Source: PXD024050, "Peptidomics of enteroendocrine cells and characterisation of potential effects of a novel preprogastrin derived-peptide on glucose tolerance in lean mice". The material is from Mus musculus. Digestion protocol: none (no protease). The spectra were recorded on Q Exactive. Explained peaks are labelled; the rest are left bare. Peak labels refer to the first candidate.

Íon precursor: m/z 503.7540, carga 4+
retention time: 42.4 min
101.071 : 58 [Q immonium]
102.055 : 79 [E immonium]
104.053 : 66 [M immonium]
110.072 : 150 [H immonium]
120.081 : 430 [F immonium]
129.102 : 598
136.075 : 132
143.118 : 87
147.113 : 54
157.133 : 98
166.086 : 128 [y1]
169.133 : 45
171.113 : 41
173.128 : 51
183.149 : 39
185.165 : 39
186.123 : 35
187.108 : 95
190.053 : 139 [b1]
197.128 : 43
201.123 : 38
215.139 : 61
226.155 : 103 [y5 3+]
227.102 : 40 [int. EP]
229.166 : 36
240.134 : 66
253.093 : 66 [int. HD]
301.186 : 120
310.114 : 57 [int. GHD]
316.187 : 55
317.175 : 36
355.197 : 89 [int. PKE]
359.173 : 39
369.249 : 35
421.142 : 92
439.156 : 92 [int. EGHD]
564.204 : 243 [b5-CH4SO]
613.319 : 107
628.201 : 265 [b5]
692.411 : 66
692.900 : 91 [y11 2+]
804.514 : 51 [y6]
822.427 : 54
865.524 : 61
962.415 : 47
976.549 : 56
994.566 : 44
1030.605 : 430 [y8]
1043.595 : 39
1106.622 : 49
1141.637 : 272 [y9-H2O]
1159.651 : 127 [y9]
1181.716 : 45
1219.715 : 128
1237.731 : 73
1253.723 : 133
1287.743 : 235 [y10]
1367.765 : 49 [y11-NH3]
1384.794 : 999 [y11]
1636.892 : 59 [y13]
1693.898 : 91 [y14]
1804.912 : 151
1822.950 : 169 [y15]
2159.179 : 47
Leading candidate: (+42.01)-M(+15.99)EGHDPKEPEQLRKLF (very strong)
Mods: acetylation on the N-terminus and oxidation on M1 | Mass error: +1.8 ppm | Explained intensity: 60% | Backbone bonds with an ion: 10 of 15 | Species: Mus musculus | Neutral mass: 2010.987 Da | Residues the ladder does not order: H4-D5, P9-E10, L12-L15